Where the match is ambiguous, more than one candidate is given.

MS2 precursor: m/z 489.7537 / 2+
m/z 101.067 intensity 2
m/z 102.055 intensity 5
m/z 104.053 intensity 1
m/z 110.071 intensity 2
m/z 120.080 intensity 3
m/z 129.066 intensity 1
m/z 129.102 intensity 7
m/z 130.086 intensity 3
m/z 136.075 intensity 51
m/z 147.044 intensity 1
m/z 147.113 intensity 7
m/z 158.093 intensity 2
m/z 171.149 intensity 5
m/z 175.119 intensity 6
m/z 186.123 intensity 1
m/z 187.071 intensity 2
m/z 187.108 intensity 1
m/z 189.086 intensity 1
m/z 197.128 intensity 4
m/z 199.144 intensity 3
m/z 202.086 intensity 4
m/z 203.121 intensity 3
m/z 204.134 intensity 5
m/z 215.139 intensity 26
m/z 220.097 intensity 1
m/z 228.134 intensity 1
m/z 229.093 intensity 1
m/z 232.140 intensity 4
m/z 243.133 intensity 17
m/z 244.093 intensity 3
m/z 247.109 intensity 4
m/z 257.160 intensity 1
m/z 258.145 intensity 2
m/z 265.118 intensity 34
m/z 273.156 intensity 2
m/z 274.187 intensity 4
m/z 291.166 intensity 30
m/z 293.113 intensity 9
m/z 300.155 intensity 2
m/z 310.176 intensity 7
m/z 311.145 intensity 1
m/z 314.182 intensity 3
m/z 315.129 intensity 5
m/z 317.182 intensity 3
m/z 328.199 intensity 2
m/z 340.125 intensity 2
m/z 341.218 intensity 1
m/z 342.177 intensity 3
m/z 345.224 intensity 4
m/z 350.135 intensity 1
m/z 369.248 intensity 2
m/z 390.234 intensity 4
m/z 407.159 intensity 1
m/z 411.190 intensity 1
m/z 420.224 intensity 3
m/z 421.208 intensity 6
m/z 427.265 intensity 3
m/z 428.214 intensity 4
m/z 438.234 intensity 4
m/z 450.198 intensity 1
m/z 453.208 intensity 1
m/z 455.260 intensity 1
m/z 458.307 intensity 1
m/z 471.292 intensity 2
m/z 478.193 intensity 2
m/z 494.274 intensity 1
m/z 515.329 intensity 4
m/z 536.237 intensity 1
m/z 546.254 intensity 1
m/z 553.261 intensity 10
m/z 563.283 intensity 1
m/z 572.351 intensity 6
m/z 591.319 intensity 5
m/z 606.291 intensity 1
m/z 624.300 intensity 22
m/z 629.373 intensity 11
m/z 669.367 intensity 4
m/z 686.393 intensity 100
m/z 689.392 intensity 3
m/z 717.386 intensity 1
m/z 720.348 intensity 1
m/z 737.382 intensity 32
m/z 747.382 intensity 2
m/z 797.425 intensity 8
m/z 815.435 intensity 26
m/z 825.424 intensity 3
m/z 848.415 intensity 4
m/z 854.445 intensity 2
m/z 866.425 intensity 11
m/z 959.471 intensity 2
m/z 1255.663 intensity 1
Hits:
* YEGGGGLLGR	99%
Elemental formula: C42H67N13O14; Cleavages seen: 9 of 9; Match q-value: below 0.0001; Observed mass: 977.493 Da
Peak annotations: 175.119: y1, 232.140: y2, 345.224: y3, 458.307: y4, 515.329: y5, 572.351: y6, 629.373: y7, 686.393: y8, 815.435: y9, 293.113: b2, 350.135: b3, 407.159: b4, 158.093: y1-NH3, 328.199: y3-NH3, 669.367: y8-NH3, 797.425: y9-H2O, 265.118: a2, 187.071: int. EG, 228.134: int. GGL, 229.093: int. GGGG, 244.093: int. EGG, 341.218: int. GGLL, 102.055: immonium E, 136.075: immonium Y

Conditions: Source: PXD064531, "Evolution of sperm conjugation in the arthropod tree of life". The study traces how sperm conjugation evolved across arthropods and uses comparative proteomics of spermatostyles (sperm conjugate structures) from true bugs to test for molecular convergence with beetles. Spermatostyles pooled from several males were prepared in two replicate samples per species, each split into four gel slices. Recorded for this sample: organism: Cuerna striata; material: spermatostyles (pooled from several males); extract: SDS-PAGE gel slice, in-gel tryptic digest; fraction: gel slice 3. Peptides were produced with trypsin as the protease. Run on Orbitrap Fusion Lumos.